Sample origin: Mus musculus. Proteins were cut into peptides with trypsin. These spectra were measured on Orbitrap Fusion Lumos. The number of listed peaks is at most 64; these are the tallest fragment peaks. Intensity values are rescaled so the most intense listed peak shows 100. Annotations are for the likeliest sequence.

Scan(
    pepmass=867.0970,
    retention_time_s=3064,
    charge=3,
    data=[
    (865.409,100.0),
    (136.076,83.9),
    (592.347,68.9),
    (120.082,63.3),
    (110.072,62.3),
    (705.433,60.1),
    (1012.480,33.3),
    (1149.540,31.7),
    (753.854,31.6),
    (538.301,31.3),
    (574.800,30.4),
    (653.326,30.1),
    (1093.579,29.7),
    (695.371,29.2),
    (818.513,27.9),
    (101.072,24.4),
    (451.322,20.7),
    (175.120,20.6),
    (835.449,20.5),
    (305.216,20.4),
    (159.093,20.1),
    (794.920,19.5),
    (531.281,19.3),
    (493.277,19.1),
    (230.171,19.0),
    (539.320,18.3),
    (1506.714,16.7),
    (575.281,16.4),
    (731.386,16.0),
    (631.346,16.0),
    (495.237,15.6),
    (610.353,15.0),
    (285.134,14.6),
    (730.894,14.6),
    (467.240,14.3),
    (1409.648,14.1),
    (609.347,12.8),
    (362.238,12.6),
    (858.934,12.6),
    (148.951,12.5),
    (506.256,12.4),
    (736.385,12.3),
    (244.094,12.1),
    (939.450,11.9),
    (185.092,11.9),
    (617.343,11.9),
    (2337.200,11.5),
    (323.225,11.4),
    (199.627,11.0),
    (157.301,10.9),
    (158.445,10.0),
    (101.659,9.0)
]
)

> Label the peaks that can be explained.
110.072 imm H, 120.082 imm F, 136.076 imm Y, 175.120 y1, 285.134 HF internal, 305.216 whole tag, 362.238 b1, 493.277 b2, 495.237 PPYH internal, 538.301 y4, 575.281 y9++, 592.347 b3, 653.326 y5, 705.433 b4, 753.854 y12++, 818.513 b5, 858.934 b12-H2O++, 865.409 y7, 1012.480 y8, 1093.579 b7, 1149.540 y9, 1409.648 y11, 1506.714 y12

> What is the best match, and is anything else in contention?
- [+304.2071]-GMVLLC[+57.0215]DPPYHFPDDLSYR - confident, 99%

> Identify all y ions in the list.
y1, y4, y5, y7, y8, y9, y11 and y12.

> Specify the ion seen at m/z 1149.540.
The peak at m/z 1149.540 is the ion y9, which here means the last 9 residues (HFPDDLSYR), charge 1+.